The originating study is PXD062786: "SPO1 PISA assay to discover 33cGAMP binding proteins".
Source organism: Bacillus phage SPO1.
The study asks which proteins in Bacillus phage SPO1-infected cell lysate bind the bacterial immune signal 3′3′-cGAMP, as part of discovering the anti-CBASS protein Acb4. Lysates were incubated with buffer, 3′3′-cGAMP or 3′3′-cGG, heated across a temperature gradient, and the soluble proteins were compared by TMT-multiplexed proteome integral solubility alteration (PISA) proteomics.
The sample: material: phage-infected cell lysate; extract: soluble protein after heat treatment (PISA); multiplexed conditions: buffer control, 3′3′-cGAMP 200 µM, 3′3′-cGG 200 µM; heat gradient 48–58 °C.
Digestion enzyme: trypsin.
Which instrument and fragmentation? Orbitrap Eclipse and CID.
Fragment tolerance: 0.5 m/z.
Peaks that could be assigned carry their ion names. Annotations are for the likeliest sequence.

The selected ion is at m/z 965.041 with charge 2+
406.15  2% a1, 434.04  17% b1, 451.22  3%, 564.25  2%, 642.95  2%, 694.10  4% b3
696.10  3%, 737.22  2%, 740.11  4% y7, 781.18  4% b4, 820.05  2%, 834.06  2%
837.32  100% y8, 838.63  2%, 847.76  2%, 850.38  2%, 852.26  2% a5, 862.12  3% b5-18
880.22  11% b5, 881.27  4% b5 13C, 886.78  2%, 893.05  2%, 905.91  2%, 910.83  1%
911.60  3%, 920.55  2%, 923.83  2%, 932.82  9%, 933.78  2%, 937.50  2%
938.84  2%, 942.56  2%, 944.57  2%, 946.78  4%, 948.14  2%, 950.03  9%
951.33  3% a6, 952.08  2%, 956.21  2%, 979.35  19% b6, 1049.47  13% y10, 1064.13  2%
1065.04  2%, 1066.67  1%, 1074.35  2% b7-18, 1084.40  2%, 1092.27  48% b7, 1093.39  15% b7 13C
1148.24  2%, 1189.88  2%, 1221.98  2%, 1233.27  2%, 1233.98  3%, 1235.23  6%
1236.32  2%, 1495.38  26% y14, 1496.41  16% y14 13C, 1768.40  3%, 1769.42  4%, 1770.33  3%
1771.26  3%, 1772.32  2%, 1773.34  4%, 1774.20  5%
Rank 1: (tmtpro)-EPYSVVIPPPNVTGR
ID confidence: 99%
Alternatives: none
Theoretical neutral mass: 1928.0692 Da | Share of listed intensity explained: 71% | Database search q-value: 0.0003 | Observed mass: 1928.067 Da | Residues the ladder does not order: P2-Y3, P9-R15